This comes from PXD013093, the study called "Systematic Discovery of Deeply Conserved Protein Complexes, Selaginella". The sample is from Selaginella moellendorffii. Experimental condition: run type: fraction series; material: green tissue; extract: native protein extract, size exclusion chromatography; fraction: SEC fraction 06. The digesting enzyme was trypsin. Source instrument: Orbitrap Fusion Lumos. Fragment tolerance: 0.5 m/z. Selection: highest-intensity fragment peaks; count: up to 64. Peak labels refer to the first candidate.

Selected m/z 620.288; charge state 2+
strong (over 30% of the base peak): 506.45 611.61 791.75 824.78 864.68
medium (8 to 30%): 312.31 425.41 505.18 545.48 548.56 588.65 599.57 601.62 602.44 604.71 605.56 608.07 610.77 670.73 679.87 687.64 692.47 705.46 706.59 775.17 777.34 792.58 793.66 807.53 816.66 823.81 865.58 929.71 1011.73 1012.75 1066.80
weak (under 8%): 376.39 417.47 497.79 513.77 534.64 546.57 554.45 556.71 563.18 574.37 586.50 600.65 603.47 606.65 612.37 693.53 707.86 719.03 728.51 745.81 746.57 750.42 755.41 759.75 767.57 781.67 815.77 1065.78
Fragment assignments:
y3 417.47
y4 545.48
y5 692.47
y6 807.53
y7 864.68
y8 1011.73
y8²⁺ 506.45
y9²⁺ 563.18
b3 376.39
b5 548.56
b9 1065.78
parent-H2O²⁺ 611.61
y7 M+1 865.58
y8 M+1 1012.75
Possible peptides:
1. DIM[+15.9949]GDFQELR - 0.99
PTMs: oxidation on M3
Explained intensity: 35%
Bond coverage: 8 of 9